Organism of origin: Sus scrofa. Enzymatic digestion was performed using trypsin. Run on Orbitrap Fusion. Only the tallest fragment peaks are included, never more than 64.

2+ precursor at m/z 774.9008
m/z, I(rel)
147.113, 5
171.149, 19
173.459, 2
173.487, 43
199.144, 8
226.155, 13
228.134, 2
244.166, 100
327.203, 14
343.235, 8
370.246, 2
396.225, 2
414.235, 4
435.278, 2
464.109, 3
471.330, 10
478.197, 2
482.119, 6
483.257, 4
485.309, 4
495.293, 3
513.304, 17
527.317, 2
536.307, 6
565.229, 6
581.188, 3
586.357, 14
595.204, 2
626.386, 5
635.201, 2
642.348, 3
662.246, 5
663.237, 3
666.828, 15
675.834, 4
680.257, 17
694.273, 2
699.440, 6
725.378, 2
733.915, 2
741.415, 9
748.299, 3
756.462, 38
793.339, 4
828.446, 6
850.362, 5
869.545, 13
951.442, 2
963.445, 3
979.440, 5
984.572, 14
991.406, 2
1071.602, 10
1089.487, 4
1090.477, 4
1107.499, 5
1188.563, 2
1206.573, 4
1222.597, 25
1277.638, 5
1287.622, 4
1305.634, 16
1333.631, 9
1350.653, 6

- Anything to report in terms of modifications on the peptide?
  Yep: trioxidation on C4.

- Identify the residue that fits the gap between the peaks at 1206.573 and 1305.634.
  Spacing 99.061 -> valine (V), residue mass 99.068.

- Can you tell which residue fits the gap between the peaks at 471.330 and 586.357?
  That is a gap of 115.027, so it matches aspartate (D) (residue mass 115.027).

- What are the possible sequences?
  VVQC[Trioxidation]SDLGLDKVPK (good, 90%)

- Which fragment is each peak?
  147.113 = y1+, 244.166 = y2+, 343.235 = y3+, 471.330 = y4+, 586.357 = y5+, 699.440 = y6+, 756.462 = y7+, 869.545 = y8+, 435.278 = y8++, 984.572 = y9+, 1071.602 = y10+, 536.307 = y10++, 1222.597 = y11+, 1350.653 = y12+, 675.834 = y12++, 199.144 = b2+, 327.203 = b3+, 478.197 = b4+, 565.229 = b5+, 680.257 = b6+, 793.339 = b7+, 850.362 = b8+, 963.445 = b9+, 1206.573 = b11+, 1305.634 = b12+, 226.155 = y2-H2O+, 1333.631 = y12-NH3+, 666.828 = y12-H2O++, 662.246 = b6-H2O+, 1188.563 = b11-H2O+, 1287.622 = b12-H2O+, 171.149 = a2+, 1277.638 = a12+, 228.134 = internal VQ, 414.235 = internal GLDK, 482.119 = internal QC[Trioxidation]SD

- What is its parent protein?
  Decorin (DCN, Q9XSD9), residues 65 to 78; the same sequence is also encoded elsewhere (other genes: 7).

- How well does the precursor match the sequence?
  Theoretical m/z 774.9005; mass error +0.3 ppm.

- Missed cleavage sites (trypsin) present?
  Missed cleavages: 1; C-terminal to K11.